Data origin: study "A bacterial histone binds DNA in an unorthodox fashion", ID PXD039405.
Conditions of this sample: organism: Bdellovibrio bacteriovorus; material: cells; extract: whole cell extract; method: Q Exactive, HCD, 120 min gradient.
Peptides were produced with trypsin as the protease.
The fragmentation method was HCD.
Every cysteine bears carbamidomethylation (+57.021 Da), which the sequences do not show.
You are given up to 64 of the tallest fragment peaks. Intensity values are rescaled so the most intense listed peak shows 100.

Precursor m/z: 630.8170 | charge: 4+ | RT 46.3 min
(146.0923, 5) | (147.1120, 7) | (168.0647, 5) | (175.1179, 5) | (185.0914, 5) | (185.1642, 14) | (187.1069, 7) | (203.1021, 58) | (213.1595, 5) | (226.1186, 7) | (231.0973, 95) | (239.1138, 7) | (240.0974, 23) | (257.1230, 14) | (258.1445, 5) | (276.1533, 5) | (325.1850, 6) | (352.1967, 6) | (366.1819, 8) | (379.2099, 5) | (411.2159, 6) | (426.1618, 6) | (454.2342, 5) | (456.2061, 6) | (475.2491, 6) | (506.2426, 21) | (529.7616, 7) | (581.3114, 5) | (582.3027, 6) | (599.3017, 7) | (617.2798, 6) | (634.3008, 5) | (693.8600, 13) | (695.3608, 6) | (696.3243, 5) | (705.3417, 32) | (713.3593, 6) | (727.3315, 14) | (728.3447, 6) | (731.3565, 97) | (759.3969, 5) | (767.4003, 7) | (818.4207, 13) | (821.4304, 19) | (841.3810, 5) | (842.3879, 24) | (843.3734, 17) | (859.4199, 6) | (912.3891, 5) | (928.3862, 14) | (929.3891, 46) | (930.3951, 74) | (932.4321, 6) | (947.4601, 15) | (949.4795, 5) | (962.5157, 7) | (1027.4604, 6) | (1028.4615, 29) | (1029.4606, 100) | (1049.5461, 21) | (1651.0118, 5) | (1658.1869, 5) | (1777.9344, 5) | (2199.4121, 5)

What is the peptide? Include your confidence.
QQITQNPQRPVNEQQPQTEEK 99%

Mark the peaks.
y1 +K at 147.1120, y2 +E at 276.1533, y3^2 +E at 203.1021, y4 +T at 506.2426, y5 +Q at 634.3008, y6 +P at 731.3565, y6^2 at 366.1819, y7 +Q at 859.4199, b2 +QQ at 257.1230, b6 at 713.3593, b13^2 at 767.4003, y2-18 at 258.1445, y5-17 at 617.2798, y7-17 at 842.3879, b2-18 at 239.1138, b2-17 at 240.0974, b3-18 at 352.1967, b4-17 at 454.2342, b5-18 at 581.3114, b6-17 at 696.3243, b12-18^2 at 693.8600, internal PQTE at 456.2061